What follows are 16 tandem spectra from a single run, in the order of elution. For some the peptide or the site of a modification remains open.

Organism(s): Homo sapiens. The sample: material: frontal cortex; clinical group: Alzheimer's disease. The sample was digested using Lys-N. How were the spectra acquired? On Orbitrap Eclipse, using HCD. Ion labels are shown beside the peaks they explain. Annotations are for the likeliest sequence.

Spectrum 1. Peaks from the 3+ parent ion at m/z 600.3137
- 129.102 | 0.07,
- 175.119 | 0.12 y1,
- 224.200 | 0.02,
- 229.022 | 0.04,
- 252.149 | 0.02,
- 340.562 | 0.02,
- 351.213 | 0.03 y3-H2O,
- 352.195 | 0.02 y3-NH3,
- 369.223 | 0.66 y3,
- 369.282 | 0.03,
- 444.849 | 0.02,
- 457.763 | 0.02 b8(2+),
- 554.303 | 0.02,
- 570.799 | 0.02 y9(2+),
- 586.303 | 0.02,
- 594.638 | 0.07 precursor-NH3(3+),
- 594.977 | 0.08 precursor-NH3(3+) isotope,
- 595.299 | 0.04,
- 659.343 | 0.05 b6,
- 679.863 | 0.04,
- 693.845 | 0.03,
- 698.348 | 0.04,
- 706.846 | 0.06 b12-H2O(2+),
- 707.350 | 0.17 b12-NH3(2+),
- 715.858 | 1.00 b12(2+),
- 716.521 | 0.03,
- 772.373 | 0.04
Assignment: KSSRAEVRTHYDPPR - 90%

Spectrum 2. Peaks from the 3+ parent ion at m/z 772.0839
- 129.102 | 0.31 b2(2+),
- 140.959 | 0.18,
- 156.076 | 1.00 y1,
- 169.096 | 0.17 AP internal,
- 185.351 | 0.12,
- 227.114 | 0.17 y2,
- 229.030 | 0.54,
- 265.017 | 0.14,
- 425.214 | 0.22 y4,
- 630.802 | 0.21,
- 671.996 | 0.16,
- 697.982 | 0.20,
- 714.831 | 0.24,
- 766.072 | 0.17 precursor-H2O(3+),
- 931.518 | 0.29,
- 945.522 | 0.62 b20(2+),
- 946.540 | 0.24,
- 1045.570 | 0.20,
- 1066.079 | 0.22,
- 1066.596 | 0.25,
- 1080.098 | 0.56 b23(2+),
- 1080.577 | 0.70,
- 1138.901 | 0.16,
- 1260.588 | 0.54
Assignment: KKLEGGGERRGAPAAATAPAPTAH - 60%

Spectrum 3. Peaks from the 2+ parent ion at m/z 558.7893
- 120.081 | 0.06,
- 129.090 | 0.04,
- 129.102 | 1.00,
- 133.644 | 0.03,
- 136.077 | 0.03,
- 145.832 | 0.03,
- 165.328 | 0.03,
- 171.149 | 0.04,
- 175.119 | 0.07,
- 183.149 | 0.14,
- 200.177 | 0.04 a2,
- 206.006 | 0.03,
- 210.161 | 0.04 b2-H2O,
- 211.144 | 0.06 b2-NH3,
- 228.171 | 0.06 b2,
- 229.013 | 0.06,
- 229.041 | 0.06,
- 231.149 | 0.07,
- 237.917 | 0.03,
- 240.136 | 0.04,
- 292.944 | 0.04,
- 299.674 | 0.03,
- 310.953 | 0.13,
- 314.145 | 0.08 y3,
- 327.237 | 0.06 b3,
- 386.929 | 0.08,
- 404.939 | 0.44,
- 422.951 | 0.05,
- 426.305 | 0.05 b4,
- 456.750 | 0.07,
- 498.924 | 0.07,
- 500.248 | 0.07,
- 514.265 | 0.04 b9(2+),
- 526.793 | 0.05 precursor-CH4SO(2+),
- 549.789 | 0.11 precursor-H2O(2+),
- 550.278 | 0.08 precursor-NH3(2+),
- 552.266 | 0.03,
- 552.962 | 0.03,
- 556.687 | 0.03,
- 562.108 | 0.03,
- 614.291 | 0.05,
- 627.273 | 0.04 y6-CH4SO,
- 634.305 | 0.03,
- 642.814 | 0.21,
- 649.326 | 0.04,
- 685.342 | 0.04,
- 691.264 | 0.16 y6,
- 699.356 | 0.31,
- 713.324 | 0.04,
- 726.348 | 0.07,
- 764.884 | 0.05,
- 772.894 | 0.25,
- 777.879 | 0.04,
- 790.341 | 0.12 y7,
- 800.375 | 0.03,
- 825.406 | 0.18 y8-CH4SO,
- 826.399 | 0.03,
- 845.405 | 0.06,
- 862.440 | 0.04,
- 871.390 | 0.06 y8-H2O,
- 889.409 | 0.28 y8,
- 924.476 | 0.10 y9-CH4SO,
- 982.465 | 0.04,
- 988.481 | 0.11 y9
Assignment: KVVVTM[Oxidation]EHSA - 99%

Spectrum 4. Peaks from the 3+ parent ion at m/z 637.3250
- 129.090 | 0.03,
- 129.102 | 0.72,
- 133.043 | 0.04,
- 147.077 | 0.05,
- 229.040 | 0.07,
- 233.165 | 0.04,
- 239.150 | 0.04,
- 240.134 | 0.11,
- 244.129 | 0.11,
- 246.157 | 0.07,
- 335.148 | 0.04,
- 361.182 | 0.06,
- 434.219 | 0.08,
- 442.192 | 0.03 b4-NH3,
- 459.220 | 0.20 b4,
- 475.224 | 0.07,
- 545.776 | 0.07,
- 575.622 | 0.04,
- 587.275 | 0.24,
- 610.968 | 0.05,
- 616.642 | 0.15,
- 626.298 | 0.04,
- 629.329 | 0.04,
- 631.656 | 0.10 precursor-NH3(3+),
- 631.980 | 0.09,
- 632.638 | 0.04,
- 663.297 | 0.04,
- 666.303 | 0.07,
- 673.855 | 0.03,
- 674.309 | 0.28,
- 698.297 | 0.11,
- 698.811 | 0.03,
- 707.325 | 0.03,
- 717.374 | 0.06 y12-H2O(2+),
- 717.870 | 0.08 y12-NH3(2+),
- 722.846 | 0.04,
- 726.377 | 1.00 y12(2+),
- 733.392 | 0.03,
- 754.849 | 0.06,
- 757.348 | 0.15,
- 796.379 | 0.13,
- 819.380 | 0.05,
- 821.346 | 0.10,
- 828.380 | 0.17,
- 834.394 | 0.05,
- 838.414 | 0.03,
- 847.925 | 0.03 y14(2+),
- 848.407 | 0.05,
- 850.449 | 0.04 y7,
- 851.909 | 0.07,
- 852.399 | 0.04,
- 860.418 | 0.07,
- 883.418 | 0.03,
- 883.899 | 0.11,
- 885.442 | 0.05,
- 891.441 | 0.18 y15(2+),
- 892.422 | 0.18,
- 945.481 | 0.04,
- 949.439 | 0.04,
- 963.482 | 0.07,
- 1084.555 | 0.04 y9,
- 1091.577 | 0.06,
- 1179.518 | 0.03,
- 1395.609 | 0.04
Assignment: KSQDPRNPHNDRFVLS - 90%
Probably mixed in: KQFLSETEKM[Oxidation]SPEDRA/3 at m/z 637.97, with 246.16 y2 | 361.18 y3 | 674.31 y6 | 733.39 b6 | 821.35 y7 | 949.44 y8 | 963.48 b8 | 1091.58 b9 | 1395.61 y12

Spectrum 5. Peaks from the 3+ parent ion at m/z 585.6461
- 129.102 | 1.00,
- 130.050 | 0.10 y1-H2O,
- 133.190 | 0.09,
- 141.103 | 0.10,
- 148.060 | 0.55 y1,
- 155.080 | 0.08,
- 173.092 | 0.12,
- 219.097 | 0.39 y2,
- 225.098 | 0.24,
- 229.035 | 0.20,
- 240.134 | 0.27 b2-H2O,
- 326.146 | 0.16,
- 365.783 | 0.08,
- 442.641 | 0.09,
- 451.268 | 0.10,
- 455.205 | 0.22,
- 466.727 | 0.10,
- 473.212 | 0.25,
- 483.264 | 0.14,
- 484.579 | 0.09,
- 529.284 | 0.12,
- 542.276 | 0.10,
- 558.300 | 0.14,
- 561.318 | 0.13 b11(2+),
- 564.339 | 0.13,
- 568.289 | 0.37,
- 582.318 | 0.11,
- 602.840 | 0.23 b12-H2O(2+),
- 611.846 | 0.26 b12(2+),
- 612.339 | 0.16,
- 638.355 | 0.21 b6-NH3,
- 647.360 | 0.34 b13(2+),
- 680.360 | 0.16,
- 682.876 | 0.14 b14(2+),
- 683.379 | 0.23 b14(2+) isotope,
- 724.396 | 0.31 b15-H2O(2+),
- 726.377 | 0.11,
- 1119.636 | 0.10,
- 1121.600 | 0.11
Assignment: KEPAKTQPAVATAATAAE - 90%

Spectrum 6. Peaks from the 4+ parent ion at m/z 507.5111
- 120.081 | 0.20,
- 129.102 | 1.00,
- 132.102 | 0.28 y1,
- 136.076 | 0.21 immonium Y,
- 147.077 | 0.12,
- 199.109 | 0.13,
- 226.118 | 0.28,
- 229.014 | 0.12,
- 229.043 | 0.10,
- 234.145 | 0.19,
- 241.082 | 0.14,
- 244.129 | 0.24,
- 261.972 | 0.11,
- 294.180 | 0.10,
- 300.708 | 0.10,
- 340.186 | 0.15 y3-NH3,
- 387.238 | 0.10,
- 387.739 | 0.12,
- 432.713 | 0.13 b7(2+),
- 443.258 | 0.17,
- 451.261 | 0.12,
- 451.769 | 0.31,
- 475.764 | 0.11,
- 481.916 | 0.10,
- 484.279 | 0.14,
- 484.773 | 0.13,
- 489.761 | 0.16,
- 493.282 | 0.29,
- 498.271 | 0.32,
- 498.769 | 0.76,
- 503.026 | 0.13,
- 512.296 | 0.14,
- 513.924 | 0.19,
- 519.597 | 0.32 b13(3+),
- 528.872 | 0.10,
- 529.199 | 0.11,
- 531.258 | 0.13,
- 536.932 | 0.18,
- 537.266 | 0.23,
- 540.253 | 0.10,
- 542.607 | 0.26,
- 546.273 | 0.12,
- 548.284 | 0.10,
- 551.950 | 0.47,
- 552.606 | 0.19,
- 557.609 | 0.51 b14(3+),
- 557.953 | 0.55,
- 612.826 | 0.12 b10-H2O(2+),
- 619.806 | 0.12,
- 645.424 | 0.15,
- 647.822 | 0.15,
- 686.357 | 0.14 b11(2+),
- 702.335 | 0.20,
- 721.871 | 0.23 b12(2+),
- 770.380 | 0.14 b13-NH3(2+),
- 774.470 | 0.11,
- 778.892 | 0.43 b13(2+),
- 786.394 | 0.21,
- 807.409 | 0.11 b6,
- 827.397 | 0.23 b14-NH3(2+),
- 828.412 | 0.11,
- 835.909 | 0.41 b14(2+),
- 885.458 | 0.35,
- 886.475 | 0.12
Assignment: KRTYEEGLKHEANNPQL - 90%

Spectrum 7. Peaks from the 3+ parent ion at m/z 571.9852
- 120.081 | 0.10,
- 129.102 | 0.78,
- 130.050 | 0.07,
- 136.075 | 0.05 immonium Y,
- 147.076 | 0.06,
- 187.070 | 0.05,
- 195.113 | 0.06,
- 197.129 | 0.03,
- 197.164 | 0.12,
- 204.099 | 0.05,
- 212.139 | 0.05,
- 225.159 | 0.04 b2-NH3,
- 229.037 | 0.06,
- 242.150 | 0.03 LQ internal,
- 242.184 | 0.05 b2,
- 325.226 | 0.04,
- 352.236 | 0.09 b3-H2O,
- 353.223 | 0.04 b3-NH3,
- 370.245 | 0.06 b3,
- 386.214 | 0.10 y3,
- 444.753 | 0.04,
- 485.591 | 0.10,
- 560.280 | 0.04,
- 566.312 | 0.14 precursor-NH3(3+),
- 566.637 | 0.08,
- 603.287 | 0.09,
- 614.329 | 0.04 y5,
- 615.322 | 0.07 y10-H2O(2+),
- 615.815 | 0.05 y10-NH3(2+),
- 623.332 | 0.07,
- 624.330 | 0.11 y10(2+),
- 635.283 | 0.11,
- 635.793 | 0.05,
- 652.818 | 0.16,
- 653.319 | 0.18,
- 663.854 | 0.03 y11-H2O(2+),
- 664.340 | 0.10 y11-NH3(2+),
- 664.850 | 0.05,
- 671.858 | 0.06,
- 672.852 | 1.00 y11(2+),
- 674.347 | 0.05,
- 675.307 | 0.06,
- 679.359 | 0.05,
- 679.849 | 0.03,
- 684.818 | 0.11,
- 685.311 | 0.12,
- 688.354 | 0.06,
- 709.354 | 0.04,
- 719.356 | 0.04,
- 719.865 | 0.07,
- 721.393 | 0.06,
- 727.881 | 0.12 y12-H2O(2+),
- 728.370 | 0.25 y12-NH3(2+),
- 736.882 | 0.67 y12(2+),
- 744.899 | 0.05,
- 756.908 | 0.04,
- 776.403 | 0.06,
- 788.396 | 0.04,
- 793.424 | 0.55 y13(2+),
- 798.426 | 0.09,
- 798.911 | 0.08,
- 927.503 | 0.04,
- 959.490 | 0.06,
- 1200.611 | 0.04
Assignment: KLQPTVRNYVENRP - 90%

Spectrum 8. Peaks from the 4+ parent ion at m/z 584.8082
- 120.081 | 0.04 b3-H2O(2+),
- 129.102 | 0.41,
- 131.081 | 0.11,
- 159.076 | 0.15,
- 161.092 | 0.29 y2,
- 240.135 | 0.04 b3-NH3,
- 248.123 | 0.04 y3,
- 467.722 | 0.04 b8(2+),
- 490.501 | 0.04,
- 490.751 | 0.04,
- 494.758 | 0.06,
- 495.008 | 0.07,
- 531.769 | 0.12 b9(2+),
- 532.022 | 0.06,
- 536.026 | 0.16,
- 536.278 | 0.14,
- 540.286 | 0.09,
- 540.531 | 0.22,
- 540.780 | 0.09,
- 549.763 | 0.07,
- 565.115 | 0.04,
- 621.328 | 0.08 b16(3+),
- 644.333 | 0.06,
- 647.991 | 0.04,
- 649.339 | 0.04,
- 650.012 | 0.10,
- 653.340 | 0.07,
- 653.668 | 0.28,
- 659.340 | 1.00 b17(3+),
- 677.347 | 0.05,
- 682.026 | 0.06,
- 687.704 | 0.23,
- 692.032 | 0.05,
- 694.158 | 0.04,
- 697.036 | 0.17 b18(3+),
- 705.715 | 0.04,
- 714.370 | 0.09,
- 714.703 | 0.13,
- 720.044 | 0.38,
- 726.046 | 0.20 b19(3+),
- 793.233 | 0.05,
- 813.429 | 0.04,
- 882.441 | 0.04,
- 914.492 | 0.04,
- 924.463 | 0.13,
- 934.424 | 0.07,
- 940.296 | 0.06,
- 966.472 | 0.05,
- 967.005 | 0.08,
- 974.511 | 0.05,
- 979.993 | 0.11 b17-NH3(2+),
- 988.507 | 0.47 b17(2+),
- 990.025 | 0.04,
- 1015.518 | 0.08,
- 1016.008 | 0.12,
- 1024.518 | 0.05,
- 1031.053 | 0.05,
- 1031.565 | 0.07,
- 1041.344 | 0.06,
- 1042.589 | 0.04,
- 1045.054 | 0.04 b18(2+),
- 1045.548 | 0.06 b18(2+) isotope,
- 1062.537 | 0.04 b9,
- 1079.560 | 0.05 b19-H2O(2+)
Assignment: KGAYQDRDKPAQIRFSNISAA - 90%

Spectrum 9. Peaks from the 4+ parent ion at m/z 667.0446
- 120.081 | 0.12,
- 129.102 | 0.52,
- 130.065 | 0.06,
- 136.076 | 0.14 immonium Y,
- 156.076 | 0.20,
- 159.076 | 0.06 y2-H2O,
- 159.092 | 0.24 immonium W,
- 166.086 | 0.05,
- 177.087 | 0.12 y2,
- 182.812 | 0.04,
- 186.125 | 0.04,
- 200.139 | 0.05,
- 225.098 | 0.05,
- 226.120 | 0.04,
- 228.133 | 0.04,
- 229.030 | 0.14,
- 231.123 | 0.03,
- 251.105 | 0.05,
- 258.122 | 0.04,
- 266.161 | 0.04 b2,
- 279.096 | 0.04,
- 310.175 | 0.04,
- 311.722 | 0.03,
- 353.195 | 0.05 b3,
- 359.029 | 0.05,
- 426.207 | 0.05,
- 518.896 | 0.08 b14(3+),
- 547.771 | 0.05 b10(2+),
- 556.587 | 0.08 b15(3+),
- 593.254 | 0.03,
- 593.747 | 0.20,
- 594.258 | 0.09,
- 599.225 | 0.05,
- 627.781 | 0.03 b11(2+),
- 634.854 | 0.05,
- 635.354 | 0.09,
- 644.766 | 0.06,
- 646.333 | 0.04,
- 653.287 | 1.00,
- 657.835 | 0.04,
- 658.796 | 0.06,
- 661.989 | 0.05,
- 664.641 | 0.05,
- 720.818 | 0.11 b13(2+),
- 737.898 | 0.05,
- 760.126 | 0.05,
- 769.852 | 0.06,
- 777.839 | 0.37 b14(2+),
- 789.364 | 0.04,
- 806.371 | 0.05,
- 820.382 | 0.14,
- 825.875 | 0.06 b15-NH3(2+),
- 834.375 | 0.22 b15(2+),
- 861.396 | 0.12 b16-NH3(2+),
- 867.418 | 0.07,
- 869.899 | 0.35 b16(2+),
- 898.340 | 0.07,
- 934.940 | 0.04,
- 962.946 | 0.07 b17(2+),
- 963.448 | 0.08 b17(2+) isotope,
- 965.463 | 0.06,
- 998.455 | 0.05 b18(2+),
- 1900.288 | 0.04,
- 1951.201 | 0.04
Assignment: KHSPESSRGQC[Carbamidomethyl]GENLAWASYDQTG - 90%

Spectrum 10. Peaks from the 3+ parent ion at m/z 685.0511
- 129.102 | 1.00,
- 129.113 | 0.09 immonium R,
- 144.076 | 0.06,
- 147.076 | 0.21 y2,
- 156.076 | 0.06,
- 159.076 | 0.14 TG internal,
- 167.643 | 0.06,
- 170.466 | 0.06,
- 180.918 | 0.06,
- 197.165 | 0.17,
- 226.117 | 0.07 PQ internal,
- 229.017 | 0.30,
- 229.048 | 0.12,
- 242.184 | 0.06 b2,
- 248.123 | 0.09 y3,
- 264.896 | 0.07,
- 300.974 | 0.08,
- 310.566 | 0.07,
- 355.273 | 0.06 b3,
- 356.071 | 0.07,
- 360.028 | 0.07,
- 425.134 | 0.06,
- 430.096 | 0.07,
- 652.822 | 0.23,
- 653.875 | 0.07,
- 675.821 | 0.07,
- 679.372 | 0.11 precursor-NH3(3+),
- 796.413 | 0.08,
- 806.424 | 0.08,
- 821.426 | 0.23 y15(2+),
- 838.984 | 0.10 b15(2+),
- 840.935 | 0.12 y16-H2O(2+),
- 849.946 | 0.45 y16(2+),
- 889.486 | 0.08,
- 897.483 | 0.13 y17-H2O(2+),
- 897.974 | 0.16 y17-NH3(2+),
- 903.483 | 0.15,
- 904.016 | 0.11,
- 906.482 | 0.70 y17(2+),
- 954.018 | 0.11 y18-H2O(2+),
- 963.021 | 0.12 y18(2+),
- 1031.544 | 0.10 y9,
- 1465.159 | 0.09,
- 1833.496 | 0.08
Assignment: KILGPQGNTIKRLQEETGA - 90%

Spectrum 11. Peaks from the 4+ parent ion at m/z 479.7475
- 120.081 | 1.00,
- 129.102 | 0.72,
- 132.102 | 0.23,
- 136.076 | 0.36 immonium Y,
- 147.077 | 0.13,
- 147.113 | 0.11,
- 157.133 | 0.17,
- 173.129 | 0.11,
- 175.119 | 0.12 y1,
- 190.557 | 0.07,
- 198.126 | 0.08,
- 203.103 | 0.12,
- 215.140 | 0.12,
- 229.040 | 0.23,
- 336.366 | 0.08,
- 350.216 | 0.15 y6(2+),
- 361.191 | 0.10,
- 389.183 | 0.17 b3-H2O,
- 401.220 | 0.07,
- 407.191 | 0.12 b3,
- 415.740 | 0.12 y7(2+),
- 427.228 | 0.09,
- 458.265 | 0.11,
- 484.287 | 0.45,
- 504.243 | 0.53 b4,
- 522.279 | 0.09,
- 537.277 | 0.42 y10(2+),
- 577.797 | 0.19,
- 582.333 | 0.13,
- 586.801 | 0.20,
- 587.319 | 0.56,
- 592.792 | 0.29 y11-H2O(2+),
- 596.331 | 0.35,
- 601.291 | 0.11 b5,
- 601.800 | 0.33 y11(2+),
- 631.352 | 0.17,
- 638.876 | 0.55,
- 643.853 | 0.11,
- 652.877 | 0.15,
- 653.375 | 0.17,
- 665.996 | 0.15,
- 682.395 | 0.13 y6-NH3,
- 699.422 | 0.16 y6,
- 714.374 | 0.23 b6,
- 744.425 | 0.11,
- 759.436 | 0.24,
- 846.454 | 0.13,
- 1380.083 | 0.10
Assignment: KYDPPLEDGAMPSARLR - 99%

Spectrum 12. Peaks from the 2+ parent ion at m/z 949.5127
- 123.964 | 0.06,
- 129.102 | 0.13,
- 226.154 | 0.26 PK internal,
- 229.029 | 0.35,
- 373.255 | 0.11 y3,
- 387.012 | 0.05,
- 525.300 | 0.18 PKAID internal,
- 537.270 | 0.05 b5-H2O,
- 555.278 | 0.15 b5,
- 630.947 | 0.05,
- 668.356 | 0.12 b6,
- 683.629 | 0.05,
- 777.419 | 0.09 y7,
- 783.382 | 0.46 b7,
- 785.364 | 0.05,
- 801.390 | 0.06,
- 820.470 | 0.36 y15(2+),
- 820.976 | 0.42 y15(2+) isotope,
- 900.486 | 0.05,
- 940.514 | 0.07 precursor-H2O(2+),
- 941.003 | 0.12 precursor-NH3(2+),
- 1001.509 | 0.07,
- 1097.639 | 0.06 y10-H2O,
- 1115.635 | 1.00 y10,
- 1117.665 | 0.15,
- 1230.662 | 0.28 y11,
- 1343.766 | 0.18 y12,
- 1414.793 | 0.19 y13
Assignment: [Acetyl]-SEPKAIDPKLSTTDRVV - 90%

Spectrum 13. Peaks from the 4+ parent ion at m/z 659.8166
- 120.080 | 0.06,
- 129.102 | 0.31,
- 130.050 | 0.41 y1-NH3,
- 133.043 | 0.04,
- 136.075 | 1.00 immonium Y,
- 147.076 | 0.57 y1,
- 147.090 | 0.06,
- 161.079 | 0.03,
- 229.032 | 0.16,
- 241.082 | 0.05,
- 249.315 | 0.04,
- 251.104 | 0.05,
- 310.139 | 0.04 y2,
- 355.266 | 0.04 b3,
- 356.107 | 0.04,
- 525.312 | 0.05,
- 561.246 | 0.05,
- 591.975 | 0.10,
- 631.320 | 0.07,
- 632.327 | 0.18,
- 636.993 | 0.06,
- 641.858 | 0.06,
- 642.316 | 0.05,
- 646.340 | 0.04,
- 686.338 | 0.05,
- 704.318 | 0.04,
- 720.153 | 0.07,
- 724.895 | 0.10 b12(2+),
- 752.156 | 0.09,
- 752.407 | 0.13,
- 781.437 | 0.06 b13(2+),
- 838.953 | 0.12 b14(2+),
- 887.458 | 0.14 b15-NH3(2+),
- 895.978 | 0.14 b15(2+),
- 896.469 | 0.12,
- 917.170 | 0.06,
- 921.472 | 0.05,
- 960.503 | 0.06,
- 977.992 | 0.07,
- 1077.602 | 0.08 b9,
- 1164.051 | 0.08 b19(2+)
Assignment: KLLTQHENIKNEIDNYEEDYQ - 90%

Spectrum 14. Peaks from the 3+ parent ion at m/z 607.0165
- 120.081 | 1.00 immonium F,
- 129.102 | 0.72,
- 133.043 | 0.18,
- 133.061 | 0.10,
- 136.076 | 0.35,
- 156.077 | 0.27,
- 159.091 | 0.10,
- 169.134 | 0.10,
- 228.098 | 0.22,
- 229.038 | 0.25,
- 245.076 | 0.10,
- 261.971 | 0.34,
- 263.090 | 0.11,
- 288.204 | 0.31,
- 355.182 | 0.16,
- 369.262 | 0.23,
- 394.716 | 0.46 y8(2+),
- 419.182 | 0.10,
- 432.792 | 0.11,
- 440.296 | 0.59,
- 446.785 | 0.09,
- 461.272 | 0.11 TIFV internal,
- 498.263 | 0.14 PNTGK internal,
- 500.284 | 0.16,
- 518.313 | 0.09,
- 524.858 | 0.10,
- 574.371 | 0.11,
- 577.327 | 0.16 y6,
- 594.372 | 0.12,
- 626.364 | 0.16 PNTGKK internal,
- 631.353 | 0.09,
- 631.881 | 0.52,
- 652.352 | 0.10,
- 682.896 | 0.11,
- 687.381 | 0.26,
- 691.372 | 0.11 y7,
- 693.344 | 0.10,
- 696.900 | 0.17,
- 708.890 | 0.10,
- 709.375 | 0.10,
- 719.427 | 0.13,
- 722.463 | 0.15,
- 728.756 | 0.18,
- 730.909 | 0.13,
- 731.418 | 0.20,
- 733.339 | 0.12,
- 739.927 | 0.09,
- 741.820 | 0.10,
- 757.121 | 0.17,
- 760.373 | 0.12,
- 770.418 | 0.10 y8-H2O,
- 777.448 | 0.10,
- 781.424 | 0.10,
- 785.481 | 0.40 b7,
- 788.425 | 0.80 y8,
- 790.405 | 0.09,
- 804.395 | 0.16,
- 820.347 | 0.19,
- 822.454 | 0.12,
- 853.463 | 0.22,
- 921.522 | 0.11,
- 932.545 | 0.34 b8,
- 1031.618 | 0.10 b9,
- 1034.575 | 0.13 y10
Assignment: KLTLDTIFVPNTGKKSG - 90%

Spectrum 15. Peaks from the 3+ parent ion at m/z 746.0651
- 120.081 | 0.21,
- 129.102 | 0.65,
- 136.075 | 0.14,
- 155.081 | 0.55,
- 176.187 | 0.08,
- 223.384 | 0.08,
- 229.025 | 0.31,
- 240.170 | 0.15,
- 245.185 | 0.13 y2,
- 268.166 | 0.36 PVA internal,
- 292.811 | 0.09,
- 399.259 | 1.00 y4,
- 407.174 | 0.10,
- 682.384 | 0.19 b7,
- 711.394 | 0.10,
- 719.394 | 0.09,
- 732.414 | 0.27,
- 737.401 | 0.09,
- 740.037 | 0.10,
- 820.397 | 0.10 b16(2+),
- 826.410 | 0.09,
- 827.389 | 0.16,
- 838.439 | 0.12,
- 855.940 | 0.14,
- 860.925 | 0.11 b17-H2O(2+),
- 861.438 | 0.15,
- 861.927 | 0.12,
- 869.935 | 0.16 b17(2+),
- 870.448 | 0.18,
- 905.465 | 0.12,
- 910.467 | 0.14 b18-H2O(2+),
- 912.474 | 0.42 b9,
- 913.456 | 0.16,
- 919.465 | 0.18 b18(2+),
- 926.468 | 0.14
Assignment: KTQGPVATEPDKDQGSVVPGLL - 90%

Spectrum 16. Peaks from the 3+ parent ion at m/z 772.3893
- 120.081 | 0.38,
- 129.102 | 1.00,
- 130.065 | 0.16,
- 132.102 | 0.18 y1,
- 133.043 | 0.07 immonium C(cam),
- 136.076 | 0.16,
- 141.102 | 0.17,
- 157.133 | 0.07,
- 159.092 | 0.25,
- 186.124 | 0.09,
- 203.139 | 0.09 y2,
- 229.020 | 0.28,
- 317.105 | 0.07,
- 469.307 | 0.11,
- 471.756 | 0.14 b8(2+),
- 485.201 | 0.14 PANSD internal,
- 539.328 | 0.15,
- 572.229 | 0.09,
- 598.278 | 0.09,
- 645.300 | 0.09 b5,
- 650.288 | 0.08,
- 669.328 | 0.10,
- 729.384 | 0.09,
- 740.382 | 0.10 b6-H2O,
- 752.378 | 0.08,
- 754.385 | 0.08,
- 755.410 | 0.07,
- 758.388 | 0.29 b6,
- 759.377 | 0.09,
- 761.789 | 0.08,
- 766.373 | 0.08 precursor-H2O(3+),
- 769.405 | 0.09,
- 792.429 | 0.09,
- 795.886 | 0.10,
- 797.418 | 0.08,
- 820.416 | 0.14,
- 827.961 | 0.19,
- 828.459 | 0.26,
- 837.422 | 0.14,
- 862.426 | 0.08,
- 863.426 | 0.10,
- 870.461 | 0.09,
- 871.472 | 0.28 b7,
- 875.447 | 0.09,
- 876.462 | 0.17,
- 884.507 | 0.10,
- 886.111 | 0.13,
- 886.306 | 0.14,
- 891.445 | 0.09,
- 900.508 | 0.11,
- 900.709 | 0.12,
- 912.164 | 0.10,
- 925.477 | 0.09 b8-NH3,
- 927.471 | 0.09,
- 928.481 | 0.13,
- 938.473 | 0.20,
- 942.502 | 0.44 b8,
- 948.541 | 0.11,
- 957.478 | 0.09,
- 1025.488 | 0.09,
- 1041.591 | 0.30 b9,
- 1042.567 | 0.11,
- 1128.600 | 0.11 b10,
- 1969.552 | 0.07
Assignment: KENC[Carbamidomethyl]LILAVSPANSDLANSDAL - 90%